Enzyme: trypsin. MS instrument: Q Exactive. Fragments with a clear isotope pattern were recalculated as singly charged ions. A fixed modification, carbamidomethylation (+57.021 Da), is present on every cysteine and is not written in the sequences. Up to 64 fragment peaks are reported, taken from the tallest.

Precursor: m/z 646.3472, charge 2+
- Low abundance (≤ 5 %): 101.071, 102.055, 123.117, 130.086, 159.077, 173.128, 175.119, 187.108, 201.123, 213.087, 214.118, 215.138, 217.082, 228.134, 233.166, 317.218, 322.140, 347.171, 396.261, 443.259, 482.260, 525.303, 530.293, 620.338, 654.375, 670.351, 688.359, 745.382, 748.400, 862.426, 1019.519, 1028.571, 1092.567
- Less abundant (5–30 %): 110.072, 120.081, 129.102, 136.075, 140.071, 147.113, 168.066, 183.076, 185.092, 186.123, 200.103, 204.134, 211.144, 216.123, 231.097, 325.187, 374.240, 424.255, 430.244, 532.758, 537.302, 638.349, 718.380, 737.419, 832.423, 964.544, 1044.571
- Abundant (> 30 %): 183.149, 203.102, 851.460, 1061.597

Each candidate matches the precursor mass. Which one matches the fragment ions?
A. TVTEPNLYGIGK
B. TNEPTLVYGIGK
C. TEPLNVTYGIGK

C.

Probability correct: 99%
Peak assignments: 102.06 imm(E); 129.10 y1-H2O; 130.09 y1-NH3; 136.08 imm(Y); 147.11 y1; 173.13 int. VT-CO; 183.15 int. PL-CO; 186.12 y2-H2O; 187.11 y2-NH3; 201.12 int. VT; 203.10 a2; 204.13 y2; 211.14 int. PL; 213.09 b2-H2O; 214.12 int. NV; 228.13 int. LN; 231.10 b2; 317.22 y3; 322.14 int. TYG; 325.19 int. PLN; 374.24 y4; 424.26 int. PLNV; 525.30 int. PLNVT; 537.30 y5; 620.34 y6-H2O; 638.35 y6; 737.42 y7; 851.46 y8; 964.54 y9; 1044.57 y10-NH3; 1061.60 y10